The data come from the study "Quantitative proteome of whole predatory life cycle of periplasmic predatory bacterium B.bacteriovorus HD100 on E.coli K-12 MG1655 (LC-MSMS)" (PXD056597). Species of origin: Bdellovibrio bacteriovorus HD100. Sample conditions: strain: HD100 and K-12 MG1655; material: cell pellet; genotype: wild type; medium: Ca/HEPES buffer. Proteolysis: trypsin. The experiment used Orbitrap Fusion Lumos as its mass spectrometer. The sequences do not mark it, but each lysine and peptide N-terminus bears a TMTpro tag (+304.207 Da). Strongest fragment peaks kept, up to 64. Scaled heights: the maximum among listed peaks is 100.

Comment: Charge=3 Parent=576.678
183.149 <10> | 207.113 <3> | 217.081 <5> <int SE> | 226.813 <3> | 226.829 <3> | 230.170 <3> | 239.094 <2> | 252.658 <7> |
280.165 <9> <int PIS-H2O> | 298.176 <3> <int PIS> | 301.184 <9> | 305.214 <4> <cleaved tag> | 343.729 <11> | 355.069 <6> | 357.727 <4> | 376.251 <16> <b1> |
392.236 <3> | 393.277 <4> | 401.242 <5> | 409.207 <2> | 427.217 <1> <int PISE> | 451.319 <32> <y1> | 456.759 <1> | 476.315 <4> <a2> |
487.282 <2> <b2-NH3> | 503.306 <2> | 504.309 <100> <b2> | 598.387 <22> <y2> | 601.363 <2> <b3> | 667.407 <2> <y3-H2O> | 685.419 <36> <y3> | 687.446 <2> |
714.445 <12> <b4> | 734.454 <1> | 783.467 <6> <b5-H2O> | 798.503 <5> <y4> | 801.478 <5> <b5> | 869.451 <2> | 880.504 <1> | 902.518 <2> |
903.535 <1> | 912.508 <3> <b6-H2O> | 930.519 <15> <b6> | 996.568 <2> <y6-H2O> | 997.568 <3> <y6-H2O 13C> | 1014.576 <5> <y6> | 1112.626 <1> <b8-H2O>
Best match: AQPISEISFK [confident, 99%]
PTMs: only the fixed ones; Share of listed intensity explained: 77%; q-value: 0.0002; Neutral mass: 1727.012 Da; Order not shown by the fragments: none